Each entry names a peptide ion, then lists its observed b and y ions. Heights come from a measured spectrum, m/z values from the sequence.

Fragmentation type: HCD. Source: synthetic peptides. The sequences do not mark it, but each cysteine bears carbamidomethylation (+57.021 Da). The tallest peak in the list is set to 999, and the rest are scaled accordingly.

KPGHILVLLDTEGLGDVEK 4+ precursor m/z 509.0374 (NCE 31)
(147.113 179) y1
(216.139 5) b6³⁺
(226.155 50) b2
(276.155 192) y2
(283.176 264) b3
(323.705 64) b6²⁺
(330.682 63) y6²⁺
(359.193 17) y7²⁺
(362.894 27) b10³⁺
(373.240 217) b7²⁺
(375.224 252) y3
(420.235 62) b4
(429.782 487) b8²⁺
(474.238 32) y9²⁺
(486.324 172) b9²⁺
(490.251 42) y4
(533.319 75) b5
(543.837 310) b10²⁺
(547.272 999) y5
(584.324 6) y16³⁺
(594.361 197) b11²⁺
(646.404 87) b6
(660.356 293) y6
(687.393 53) b13²⁺
(717.378 957) y7
(745.472 215) b7
(807.453 10) y15²⁺
(846.420 66) y8
(858.556 308) b8
(879.493 23) b17²⁺
(947.468 14) y9
(971.640 34) b9
(1062.495 3) y10
(1086.667 105) b10
(1175.579 13) y11
(1187.715 5) b11

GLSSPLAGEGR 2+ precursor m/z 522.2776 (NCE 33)
(171.113 24) b2
(175.119 288) y1
(232.140 717) y2
(258.145 143) b3
(361.183 493) y3
(442.230 39) b5
(602.326 999) y6
(683.372 21) b8
(812.415 22) b9

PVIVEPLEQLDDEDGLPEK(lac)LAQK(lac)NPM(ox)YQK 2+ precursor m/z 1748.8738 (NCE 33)
(197.128 978) b2
(310.213 778) b3
(538.324 552) b5
(682.323 999) y5
(1124.541 328) y8
(1734.873 376) y13

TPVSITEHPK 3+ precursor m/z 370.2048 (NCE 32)
(147.113 275) y1
(191.116 105) y3²⁺
(199.108 325) b2
(244.166 762) y2
(255.637 30) y4²⁺
(298.176 135) b3
(306.161 160) y5²⁺
(362.703 110) y6²⁺
(381.224 301) y3
(385.208 242) b4
(406.219 319) y7²⁺
(433.224 20) b8²⁺
(455.753 202) y8²⁺
(481.751 8) b9²⁺
(498.292 47) b5
(504.280 269) y9²⁺
(510.267 314) y4
(599.340 10) b6
(611.315 999) y5
(724.399 259) y6
(728.383 13) b7
(811.431 766) y7
(910.499 109) y8

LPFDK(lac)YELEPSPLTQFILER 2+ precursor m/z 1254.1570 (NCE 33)
(175.119 302) y1
(211.144 120) b2
(473.239 94) b4
(673.356 117) b5
(965.461 121) b7
(1116.641 128) y9
(1300.726 999) y11
(1429.769 234) y12
(1542.853 187) y13
(1671.895 171) y14
(1834.958 82) y15